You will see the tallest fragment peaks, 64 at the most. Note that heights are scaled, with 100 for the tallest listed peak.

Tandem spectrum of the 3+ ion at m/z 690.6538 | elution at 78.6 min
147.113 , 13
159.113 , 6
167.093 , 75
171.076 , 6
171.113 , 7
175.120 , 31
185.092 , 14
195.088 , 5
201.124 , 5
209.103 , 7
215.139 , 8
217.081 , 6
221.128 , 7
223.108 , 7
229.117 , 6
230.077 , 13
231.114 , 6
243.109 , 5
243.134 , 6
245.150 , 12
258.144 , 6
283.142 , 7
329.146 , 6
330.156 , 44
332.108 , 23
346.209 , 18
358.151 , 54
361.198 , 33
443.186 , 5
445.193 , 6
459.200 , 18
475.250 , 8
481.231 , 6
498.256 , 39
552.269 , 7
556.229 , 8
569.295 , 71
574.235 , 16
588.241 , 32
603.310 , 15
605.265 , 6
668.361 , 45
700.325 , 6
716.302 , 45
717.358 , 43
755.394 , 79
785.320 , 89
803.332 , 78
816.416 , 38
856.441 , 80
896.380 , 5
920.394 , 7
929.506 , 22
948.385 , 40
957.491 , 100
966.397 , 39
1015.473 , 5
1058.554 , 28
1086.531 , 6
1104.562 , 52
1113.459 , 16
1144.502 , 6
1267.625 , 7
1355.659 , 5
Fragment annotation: 175.120 = y1, 361.198 = y2, 498.256 = y3, 569.295 = y4, 668.361 = y5, 755.394 = y6, 856.441 = y7, 957.491 = y8, 1104.562 = y9, 1267.625 = y10, 358.151 = b2, 459.200 = b3, 588.241 = b4, 716.302 = b5, 803.332 = b6, 966.397 = b7, 1113.459 = b8, 481.231 = y3-NH3, 552.269 = y4-NH3, 785.320 = b6-H2O, 948.385 = b7-H2O, 167.093 = a1, 330.156 = a2, 171.113 = int. VA, 209.103 = int. AH, 258.144 = int. SVA
Best match: H(+57.02)YTEQSYFTTSVAHWR
Assignment confidence: toss-up
Also possible: (+57.02)-HYTEQSYFTTSVAHWR [toss-up]
The peaks do not settle the modification site.
Measured neutral mass: 2068.940 Da

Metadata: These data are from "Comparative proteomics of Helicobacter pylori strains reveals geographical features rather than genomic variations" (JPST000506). The sample: organism: Helicobacter pylori. Proteins were subjected to digestion with trypsin.